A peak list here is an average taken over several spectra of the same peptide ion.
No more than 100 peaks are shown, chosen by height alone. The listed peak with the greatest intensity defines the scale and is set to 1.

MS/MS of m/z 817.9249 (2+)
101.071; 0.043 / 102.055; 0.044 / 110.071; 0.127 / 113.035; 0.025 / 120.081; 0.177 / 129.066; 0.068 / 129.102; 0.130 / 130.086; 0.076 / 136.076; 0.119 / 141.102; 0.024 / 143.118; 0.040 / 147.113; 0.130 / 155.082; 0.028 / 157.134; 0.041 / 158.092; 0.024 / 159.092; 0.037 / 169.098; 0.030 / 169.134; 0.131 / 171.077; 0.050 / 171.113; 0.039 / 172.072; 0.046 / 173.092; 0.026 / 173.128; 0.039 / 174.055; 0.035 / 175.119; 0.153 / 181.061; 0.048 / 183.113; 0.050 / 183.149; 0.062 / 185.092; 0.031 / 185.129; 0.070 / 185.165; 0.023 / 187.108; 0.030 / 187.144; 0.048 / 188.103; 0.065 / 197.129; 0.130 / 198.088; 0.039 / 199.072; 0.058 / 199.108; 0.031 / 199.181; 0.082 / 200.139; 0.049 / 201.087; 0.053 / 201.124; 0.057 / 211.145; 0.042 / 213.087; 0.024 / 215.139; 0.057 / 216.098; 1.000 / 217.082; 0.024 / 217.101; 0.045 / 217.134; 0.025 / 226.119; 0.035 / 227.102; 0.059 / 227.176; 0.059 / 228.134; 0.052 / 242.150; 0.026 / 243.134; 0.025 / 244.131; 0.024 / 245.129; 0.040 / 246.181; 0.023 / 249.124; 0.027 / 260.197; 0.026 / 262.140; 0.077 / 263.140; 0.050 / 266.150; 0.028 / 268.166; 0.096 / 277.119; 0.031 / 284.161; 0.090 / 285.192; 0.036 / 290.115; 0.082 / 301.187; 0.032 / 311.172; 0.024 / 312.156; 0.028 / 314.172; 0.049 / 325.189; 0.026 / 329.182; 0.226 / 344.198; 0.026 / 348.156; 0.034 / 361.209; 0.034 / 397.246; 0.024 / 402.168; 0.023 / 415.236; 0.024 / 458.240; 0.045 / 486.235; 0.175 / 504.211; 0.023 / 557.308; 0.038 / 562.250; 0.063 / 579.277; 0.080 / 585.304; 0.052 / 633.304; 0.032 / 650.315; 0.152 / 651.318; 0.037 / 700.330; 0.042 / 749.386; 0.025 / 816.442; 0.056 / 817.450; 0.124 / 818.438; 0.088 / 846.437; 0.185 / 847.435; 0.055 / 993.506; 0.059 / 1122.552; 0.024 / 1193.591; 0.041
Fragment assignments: 147.11 y1, 262.14 y2, 361.21 y3, 579.28 y4, 650.32 y5, 749.39 y6, 846.44 y7, 993.51 y8, 1122.55 y9, 1193.59 y10, 216.10 b2, 329.18 b3, 129.10 y1-H2O, 130.09 y1-NH3, 244.13 y2-H2O, 562.25 y4-NH3, 198.09 b2-H2O, 199.07 b2-NH3, 311.17 b3-H2O, 312.16 b3-NH3, 188.10 a2, 301.19 a3, 143.12 int VA-CO, 157.13 int LA-CO, 169.13 int PV-CO, 171.11 int VA, 173.09 int AE-CO, 185.13 int LA, 197.13 int PV, 199.18 int IL-CO, 200.14 int NI-CO, 201.09 int AE, 217.13 int FP-CO, 227.18 int IL, 228.13 int NI, 245.13 int FP, 249.12 int EF-CO, 268.17 int PVA, 277.12 int EF, 290.12 int AW(+31.99), 314.17 int LAE, 344.20 int FPV, 348.16 int AEF, 415.24 int FPVA, 486.24 int PVAW(+31.99), 504.21 int AW(+31.99)VD, 585.30 int PVAW(+31.99)V, 700.33 int PVAW(+31.99)VD, 102.06 immonium E, 120.08 immonium F, 159.09 immonium W, 217.10 b2 13C, 651.32 y5 13C, 847.44 y7 13C
Sequences that fit:
* TNILAEFPVAW(+31.99)VDK (prob. 0.99)
Modified residues: dioxidation on W11
Formula: C76H115N17O23
Calculated mass: 1633.8352 Da

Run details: In terms of species, the sample is from Escherichia coli. Dissociation method: HCD.